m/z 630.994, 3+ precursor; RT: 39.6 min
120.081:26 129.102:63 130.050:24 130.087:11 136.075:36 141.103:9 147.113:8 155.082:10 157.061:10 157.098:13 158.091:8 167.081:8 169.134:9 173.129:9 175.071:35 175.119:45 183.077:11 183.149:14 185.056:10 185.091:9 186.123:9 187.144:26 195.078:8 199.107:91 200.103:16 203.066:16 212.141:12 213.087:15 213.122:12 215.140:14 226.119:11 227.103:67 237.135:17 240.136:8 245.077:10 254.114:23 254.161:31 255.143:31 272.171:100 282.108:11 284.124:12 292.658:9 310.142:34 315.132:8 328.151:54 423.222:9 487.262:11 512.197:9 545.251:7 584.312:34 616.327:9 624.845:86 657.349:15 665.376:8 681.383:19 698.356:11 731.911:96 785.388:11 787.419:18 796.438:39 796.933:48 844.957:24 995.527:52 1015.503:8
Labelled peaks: 175.119 = y1 +R, 272.171 = y2 +P, 487.262 = y4 +SQ, 584.312 = y5 +P, 292.658 = y5^2, 698.356 = y6 +N, 785.388 = y7 +S, 995.527 = y9 +PI, 624.845 = y11^2 +PR, 681.383 = y12^2 +I, 731.911 = y13^2 +T, 796.438 = y14^2 +E, 844.957 = y15^2 +P, 203.066 = b2 +DS, 158.091 = y1-NH3, 254.161 = y2-H2O, 255.143 = y2-NH3, 616.327 = y11-NH3^2, 787.419 = y14-H2O^2, 185.056 = b2-H2O, 282.108 = b3-H2O, 512.197 = b5-H2O, 175.071 = a2, 157.098 = int. SP-CO, 167.081 = int. SP-H2O, 185.091 = int. SP, 187.144 = int. TI-CO, 199.107 = int. PE-CO, 215.140 = int. TI, 226.119 = int. QP, 227.103 = int. PE, 310.142 = int. PET-H2O, 328.151 = int. PET, 665.376 = int. PRPISN, 796.933 = y14^2 M+1
Putative IDs:
1. DSPETIPRPISNPSQPR - 0.99
Formula: C80H131N25O28 | Calculated monoisotopic mass: 1889.9595 Da | Matched intensity: 72% | Backbone bonds with an ion: 12 of 16 | Neutral mass: 1889.960 Da | Peptide ends: one end was not made by the enzyme

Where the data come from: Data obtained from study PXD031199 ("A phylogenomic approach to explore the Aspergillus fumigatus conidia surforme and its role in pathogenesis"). Digestion protease: trypsin. Which instrument? Q Exactive HF.